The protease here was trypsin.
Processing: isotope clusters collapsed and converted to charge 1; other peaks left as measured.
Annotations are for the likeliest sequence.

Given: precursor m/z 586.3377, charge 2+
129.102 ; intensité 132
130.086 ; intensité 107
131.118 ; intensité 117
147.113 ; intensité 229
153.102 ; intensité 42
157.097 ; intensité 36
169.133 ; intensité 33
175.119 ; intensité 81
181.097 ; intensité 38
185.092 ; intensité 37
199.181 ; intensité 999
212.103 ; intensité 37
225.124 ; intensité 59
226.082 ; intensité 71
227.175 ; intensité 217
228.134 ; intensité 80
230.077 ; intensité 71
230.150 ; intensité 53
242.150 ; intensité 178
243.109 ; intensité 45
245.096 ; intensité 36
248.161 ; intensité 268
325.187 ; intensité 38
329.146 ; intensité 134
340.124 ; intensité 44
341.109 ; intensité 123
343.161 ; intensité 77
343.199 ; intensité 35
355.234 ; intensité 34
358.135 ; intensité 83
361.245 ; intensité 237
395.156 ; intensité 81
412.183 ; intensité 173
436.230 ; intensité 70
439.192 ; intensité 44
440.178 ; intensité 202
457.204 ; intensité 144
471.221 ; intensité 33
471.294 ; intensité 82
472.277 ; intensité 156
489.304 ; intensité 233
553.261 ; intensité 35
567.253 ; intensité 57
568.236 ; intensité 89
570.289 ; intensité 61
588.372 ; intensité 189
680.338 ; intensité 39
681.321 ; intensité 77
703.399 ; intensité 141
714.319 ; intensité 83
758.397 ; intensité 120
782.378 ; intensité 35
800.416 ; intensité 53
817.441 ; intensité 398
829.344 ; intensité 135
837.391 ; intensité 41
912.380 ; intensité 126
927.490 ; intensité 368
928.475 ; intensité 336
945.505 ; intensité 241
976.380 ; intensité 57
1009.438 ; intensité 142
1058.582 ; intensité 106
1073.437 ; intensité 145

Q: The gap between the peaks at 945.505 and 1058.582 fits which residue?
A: Spacing 113.077 -> leucine or isoleucine (L/I), residue mass 113.084.

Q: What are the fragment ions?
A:
y1-H2O+: 129.10
y1-NH3+: 130.09
y1+: 147.11
a2+: 199.18
b2+: 227.18
int VQ: 228.13
int ND: 230.08
y2-H2O+: 230.15
int LQ: 242.15
int QN: 243.11
y2+: 248.16
int NDV: 329.15
int DVQ: 343.16
y6-H2O++: 343.20
b3+: 355.23
int QND: 358.14
y3+: 361.25
int QNDV: 457.20
int LQND: 471.22
y4-H2O+: 471.29
y4-NH3+: 472.28
y4+: 489.30
y5+: 588.37
y6+: 703.40
y7-NH3+: 800.42
y7+: 817.44
y8-H2O+: 927.49
y8-NH3+: 928.48
y8+: 945.51
y9+: 1058.58

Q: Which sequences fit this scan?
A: ILQNDVQLTK (high)